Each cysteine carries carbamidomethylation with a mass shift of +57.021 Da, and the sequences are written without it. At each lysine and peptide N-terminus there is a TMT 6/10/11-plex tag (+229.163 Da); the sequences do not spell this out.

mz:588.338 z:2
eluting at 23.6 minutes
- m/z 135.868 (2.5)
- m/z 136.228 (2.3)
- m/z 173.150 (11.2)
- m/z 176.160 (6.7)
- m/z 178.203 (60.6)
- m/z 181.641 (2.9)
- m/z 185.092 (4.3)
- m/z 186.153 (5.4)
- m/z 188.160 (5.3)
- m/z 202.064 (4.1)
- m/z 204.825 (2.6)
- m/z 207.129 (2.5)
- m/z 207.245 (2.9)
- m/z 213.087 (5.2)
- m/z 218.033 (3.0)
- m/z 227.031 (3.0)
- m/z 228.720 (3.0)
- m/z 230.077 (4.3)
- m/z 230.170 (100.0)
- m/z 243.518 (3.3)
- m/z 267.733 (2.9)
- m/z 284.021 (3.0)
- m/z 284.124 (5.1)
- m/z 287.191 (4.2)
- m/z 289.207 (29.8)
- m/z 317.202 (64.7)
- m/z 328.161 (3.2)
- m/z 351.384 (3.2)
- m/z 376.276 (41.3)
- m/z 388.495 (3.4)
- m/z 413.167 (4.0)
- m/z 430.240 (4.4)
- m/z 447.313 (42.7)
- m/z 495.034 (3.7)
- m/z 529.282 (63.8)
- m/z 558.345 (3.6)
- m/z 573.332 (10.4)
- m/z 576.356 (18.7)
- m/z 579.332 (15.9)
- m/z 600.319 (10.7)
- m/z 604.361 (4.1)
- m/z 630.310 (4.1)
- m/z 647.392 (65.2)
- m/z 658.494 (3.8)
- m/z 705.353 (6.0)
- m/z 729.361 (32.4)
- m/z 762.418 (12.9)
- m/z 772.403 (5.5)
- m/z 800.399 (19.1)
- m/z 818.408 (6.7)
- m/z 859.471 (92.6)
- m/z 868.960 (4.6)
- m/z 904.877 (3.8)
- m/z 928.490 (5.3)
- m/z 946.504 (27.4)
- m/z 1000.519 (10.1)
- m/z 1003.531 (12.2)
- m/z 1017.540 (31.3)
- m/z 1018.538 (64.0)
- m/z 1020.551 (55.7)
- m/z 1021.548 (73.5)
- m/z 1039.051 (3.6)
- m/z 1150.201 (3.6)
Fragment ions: 376.276: y1 +K, 447.313: y2 +A, 576.356: y3 +E, 647.392: y4 +A, 762.418: y5 +D, 859.471: y6 +P, 430.240: y6^2+, 317.202: b1 +S, 529.282: b3 +PD, 600.319: b4 +A, 729.361: b5 +E, 800.399: b6 +A, 558.345: y3-H2O, 289.207: a1, 772.403: a6, 579.332: prec-H2O^2+, 185.092: internal-PD-CO, 213.087: internal-PD, 284.124: internal-PDA, 413.167: internal-PDAE, 230.170: tag ion
Rank 1: SPDAEAK
Estimated confidence: 0.99
Mods: only the fixed ones | Molecular formula: C45[13C]8H88N10[15N]2O17 | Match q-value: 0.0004 | Protein's organism: Mus musculus | Residues whose order the peaks leave open: none

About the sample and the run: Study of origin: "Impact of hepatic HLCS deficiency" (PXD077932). The analysed material came from Mus musculus. Sample details: run type: fraction series; material: liver; genotype: Hlcs floxed; time: 24 h fasted; tmt mix: eGFP-injected control and iCre-injected Hlcs liver knockout; fraction: 21. Peptides were produced with trypsin as the protease. Instrument: Orbitrap Fusion Lumos, HCD.